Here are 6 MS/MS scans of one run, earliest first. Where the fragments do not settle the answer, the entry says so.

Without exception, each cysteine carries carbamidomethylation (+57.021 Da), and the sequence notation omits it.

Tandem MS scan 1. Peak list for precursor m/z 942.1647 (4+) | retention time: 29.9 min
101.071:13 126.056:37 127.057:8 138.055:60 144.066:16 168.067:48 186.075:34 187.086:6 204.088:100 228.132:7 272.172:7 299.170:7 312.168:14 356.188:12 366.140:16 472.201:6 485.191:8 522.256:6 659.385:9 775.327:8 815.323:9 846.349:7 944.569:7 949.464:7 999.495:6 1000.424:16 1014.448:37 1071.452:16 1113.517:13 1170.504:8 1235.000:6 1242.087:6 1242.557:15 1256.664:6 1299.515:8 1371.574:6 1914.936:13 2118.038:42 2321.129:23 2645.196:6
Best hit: not identified

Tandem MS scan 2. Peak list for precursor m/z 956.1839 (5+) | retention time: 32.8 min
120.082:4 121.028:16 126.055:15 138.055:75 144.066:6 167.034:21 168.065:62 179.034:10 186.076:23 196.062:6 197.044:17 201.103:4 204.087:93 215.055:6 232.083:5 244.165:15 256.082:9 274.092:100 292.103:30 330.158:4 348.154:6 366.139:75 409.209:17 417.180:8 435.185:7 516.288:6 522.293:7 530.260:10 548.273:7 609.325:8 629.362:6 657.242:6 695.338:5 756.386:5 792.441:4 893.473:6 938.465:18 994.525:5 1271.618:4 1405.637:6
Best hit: unknown

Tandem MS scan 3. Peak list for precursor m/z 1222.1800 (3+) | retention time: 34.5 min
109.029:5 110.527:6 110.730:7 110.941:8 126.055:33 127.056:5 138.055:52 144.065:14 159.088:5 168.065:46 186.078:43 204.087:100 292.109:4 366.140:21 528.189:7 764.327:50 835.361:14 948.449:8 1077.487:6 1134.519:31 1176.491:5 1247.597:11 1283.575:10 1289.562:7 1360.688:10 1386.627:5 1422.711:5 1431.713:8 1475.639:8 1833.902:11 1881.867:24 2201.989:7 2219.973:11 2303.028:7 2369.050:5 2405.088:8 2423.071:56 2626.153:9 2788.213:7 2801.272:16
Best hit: GDHNDSYALLGELAPCGSTDK, glycosylated (about 1445 Da of glycan, composition uncertain) (prob. 90%)
Peak annotations: 138.055 HexNAc fragment oxonium, 144.065 HexNAc fragment oxonium, 168.065 HexNAc-2H2O oxonium, 186.078 HexNAc-H2O oxonium, 204.087 HexNAc oxonium, 292.109 b3-H2O, 366.140 HexHexNAc oxonium, 528.189 Hex2HexNAc oxonium, 764.327 y7, 835.361 y8, 948.449 y9, 1077.487 y10, 1134.519 y11, 1247.597 y12, 1360.688 y13, 1386.627 Y2+Fuc^2, 1431.713 y14, 1475.639 Y4^2, 2219.973 Y0, 2423.071 Y1, 2626.153 Y2, 2788.213 Y3

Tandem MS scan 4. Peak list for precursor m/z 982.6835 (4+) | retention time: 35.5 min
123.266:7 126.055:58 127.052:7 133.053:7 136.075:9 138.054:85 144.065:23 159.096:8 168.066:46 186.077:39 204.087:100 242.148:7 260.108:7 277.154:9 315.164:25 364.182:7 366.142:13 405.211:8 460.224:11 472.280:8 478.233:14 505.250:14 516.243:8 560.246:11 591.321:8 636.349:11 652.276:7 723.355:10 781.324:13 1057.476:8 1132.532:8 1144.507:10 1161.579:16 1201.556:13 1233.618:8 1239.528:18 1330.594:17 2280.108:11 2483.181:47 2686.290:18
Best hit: TINGIHSNISVSYLEGCYPR, glycosylated (about 1648 Da of glycan, composition uncertain) (prob. 90%)
Peak annotations: 136.075 immonium Y, 138.054 HexNAc fragment oxonium, 144.065 HexNAc fragment oxonium, 168.066 HexNAc-2H2O oxonium, 186.077 HexNAc-H2O oxonium, 204.087 HexNAc oxonium, 277.154 int YL, 315.164 int SNI, 364.182 int SYL, 366.142 HexHexNAc oxonium, 636.349 b6, 652.276 y5, 781.324 y6, 1057.476 y8, 1144.507 y9, 1330.594 y11, 2280.108 Y0, 2483.181 Y1, 2686.290 Y2

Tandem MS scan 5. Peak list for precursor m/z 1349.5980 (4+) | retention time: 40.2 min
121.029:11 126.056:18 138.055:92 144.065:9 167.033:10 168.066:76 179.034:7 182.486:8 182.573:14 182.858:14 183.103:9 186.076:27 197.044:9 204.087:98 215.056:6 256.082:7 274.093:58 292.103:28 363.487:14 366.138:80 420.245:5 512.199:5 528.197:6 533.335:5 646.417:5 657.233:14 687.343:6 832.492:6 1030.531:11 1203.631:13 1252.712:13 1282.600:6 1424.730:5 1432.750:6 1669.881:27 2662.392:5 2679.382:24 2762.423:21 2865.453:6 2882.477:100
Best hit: MVSHHN[Glycan:HexNAc5Hex6Fuc1NeuAc2]LTTGATLINEQWLLTTAK (prob. 90%)
Peak annotations: 138.055 HexNAc fragment oxonium, 144.065 HexNAc fragment oxonium, 168.066 HexNAc-2H2O oxonium, 186.076 HexNAc-H2O oxonium, 204.087 HexNAc oxonium, 274.093 NeuAc-H2O oxonium, 292.103 NeuAc oxonium, 366.138 HexHexNAc oxonium, 420.245 y4, 512.199 HexHexNAcFuc oxonium, 528.197 Hex2HexNAc oxonium, 533.335 y5, 646.417 y6, 657.233 HexHexNAcNeuAc oxonium, 832.492 y7, 1203.631 y10, 2679.382 Y0, 2882.477 Y1

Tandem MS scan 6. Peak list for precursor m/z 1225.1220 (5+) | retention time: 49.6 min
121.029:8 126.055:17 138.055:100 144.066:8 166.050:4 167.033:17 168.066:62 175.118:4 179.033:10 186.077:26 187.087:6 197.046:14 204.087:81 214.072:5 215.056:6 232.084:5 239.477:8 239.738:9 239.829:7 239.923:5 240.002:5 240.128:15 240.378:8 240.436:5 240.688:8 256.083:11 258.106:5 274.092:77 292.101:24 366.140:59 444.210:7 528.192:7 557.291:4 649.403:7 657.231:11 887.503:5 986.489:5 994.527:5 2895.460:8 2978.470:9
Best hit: none found

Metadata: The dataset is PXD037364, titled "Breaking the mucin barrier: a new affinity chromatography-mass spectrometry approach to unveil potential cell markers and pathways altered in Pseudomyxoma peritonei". Species in the dataset: Homo sapiens and Trypanosoma cruzi cruzi. The study develops an affinity chromatography protocol to deplete glycoproteins, albumin and immunoglobulins from mucinous pseudomyxoma peritonei tumours so that their proteome can be measured. Soft and hard mucin samples from low- and high-grade tumours were compared with control appendix and normal colon tissue by SWATH label-free quantification. Mucin homogenised, Con A then albumin/IgG depletion columns, acetone precipitation, EasyPep trypsin digestion; nanoLC on TripleTOF 6600+, pooled DDA runs for spectral library, samples by SWATH DIA. Digestion enzyme: trypsin. The mass spectrometer was TripleTOF 6600.